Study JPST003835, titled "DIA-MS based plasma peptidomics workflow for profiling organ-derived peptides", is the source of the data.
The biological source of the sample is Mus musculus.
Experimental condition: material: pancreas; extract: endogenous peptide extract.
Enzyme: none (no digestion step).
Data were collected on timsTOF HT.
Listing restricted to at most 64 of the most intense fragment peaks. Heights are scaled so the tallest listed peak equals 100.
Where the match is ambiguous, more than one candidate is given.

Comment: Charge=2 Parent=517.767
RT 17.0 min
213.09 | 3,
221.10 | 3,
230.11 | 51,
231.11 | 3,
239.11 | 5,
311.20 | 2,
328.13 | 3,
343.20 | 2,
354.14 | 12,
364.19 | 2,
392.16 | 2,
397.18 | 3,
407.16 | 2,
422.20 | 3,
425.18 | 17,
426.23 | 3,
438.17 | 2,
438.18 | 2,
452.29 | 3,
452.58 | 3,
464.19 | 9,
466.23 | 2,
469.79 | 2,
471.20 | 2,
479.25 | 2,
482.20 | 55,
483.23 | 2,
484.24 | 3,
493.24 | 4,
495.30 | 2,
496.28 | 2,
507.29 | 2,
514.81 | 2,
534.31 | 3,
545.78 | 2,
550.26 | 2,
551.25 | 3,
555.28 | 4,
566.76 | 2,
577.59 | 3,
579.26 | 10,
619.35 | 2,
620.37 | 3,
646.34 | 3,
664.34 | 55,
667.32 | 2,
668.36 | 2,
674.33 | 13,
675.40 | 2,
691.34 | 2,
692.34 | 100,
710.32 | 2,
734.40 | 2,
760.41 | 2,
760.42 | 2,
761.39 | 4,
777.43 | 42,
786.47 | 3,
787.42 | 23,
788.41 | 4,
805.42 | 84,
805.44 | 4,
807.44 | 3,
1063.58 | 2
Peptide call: HTDAGPIIPN
Posterior probability: 99%
Elemental formula: C45H71N13O15
Theoretical neutral mass: 1033.5193 Da
Share of listed intensity explained: 80%
Backbone bonds with an ion: 7 of 9
Protein's organism: Mus musculus
Measured neutral mass: 1033.519 Da
Order taken from the database: H1-T2, P9-N10
Fragment annotation: b2-H2O at 221.10, y2 at 230.11, b2 at 239.11, y3 at 343.20, b3 at 354.14, b4-H2O at 407.16, b4 at 425.18, b5-H2O at 464.19, b5 at 482.20, b6 at 579.26, a7 at 664.34, b7-H2O at 674.33, b7 at 692.34, a8 at 777.43, b8-H2O at 787.42, b8 at 805.42